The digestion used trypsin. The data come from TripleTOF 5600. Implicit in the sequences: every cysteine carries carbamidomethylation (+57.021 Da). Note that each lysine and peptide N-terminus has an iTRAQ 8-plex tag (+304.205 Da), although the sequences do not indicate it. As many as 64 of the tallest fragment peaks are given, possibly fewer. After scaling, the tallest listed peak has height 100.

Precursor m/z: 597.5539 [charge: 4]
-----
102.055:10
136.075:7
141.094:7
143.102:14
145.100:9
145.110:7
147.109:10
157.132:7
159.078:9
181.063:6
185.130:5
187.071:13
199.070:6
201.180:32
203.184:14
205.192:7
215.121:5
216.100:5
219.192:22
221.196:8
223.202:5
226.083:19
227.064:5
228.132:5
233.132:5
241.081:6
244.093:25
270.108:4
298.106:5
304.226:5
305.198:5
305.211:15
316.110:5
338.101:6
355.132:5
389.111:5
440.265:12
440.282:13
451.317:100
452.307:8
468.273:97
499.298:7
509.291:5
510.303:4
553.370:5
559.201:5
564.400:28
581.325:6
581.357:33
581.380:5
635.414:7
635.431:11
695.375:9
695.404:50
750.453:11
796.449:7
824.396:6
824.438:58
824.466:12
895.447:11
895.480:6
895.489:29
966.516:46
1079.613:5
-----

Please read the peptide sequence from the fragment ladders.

Precursor: m/z 597.5539; charge: 4+; neutral mass: 2386.186 Da.

y ladder as read from the C-terminus, with water plus a proton (19.018) as the base:
y1 451.317: +432.299 = K(+304.21)
y2 564.400: +113.083 = L/I
y3 635.431: +71.031 = A
y4 750.453: +115.022 = D
Taking the last y ion from MH+ leaves 1636.74 = an unresolved gap

Start at 1.007 (a proton) and follow the b series from the N-terminus:
b1 468.273: +467.266 = Y with the terminal +304.21
b2 581.357: +113.084 = L/I
b3 695.404: +114.047 = N
b4 824.438: +129.034 = E
b5 895.480: +71.042 = A
b6 966.516: +71.036 = A
b7 1079.613: +113.097 = L/I

Given the precursor mass, the b ion at 1079.613 and the y ion at 750.453 break bonds that are 558.14 apart: an unresolved gap

Result: YLNEAAL[gap 558.14]DALK, incomplete where a mass is shown. Mass does not tell L from I, so L stands for either.

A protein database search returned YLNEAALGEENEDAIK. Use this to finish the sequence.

558.14 = GEENE (calculated 558.192)
Its calculated mass is 2386.248 Da, and the precursor gives 2386.186.

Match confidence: 99%
Explained peaks: {"immonium E": 102.055, "immonium Y": 136.075, "internal AL-CO": 157.132, "internal AL": 185.130, "internal GE": 187.071, "internal NE-H2O": 226.083, "internal LN": 228.132, "internal NE": 244.093, "whole tag": 305.211, "internal GEE": 316.110, "y5++": 440.265, "a1+": 440.282, "y1+": 451.317, "b1+": 468.273, "a2+": 553.370, "y2+": 564.400, "b2+": 581.357, "y3+": 635.431, "b3+": 695.404, "y4+": 750.453, "a4+": 796.449, "b4+": 824.438, "y14-NH3++": 895.447, "b5+": 895.480, "b6+": 966.516, "b7+": 1079.613}